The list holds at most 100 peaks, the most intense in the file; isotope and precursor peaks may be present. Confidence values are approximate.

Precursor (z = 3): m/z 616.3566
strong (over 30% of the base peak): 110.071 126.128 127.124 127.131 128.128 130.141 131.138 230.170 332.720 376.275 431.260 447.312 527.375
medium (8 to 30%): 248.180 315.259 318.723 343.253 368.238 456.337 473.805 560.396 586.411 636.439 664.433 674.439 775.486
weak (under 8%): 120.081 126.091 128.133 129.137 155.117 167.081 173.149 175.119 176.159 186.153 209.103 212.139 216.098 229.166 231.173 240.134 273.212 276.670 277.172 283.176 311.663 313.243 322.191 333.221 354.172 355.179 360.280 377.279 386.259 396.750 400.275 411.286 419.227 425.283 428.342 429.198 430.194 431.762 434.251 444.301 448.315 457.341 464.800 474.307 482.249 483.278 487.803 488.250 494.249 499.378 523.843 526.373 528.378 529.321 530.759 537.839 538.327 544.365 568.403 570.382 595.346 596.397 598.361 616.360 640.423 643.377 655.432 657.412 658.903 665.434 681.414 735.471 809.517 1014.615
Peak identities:
* 376.275 = y(1) +K(tmt)
* 447.312 = y(2) +A
* 560.396 = y(3) +L
* 674.439 = y(4) +N
* 775.486 = y(5) +T
* 343.253 = b(1) +(tmt)-L
* 456.337 = b(2) +I
* 527.375 = b(3) +A
* 664.433 = b(4) +H
* 332.720 = b(4)++
* 735.471 = b(5) +A
* 368.238 = b(5)++
* 396.750 = b(6)++ +G
* 657.412 = y(4)-NH3
* 1014.615 = y(8)-H3PO4
* 431.260 = b(7)-H3PO4++
* 487.803 = b(8)-H3PO4++
* 538.327 = b(9)-H3PO4++
* 595.346 = b(10)-H3PO4++
* 315.259 = a(1)
* 428.342 = a(2)
* 499.378 = a(3)
* 636.439 = a(4)
* 616.360 = precursor+++
* 209.103 = int AH
* 216.098 = int TN
* 110.071 = imm H
* 230.170 = whole tag
* 126.128 = reporter
* 127.124 = reporter
* 127.131 = reporter
* 128.128 = reporter
* 128.133 = reporter
* 129.137 = reporter
* 130.141 = reporter
* 131.138 = reporter
* 231.173 = whole tag 13C
* 333.221 = b(4)++ 13C
* 377.279 = y(1) 13C
* 431.762 = b(7)-H3PO4++ 13C
* 448.315 = y(2) 13C
* 457.341 = b(2) 13C
* 528.378 = b(3) 13C
* 665.434 = b(4) 13C
Best hit: (tmt)-LIAHAGS(ph)LTNLAK(tmt)
Confidence in the match: very strong, 99%
Modifications: a TMT 6/10/11-plex tag on the N-terminus, phosphorylation on S7 and a TMT 6/10/11-plex tag on K13
Error: -0.2 ppm
Share of listed intensity explained: 80%
Cleavages seen: 11 of 12
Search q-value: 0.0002
Source protein: Nucleolar protein 56 (NOP56, O00567)
Residues: 308-320
Residues the ladder does not order: S7-L8

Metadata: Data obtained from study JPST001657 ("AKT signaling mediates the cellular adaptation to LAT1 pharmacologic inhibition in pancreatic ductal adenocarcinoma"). The analysed material came from Homo sapiens. The study asks how pancreatic cancer cells adapt to pharmacologic inhibition of the amino acid transporter LAT1. MIA PaCa-2 cells were treated with the LAT1 inhibitor JPH203, and a second experiment combined it with the AKT inhibitor MK-2206. Each experiment is one TMT-multiplexed set: the phosphoproteomics set was enriched by IMAC and run as several fractions, and the combination set was run as two runs. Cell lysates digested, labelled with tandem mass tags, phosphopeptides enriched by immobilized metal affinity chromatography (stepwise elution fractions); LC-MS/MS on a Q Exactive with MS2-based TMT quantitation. Digested with trypsin. Data were collected on Q Exactive.